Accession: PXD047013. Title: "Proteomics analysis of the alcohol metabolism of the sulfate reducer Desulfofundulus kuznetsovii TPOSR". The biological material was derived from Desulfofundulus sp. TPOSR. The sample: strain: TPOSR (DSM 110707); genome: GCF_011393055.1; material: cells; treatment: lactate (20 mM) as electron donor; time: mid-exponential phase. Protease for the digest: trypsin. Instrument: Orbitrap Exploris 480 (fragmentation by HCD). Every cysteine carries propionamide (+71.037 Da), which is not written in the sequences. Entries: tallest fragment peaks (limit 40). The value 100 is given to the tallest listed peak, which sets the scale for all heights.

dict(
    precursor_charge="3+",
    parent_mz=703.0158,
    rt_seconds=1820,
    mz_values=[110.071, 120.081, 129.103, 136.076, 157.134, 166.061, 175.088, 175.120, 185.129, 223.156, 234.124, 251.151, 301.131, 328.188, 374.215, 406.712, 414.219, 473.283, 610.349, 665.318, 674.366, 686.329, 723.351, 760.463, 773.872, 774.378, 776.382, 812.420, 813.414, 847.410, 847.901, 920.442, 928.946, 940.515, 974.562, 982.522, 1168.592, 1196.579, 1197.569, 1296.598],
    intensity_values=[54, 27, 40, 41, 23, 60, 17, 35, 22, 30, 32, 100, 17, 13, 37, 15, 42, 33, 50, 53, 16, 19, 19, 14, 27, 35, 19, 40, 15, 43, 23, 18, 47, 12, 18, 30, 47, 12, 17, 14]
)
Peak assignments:
| m/z | ion |
|---|---|
| 175.120 | y1 +R |
| 374.215 | y3 +AQ |
| 473.283 | y4 +V |
| 610.349 | y5 +H |
| 812.420 | y6 +W[+15.9949] |
| 406.712 | y6^2 |
| 982.522 | y8 +GL |
| 1168.592 | y10 +GE |
| 723.351 | y12^2 +NY |
| 773.872 | y13^2 +T |
| 847.410 | y14^2 +F |
| 928.946 | y15^2 +Y |
| 665.318 | y16^3 +H |
| 251.151 | b2 +IH |
| 414.219 | b3 +Y |
| 776.382 | b6 +FTN |
| 920.442 | y15-NH3^2 |
| 223.156 | a2 |
| 301.131 | int(HY) |
| 110.071 | imm H |
| 120.081 | imm F |
| 136.076 | imm Y |
| 774.378 | y13^2 iso1 |
Sequences that fit:
* IHYFTNYGEGLW[+15.9949]HVAQR - high
Calculated monoisotopic mass: 2106.0072 Da
Precursor mass error: +8.7 ppm
Bonds covered: 13 of 16
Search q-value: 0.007
Order taken from the database: G8-E9, G10-L11, A15-Q16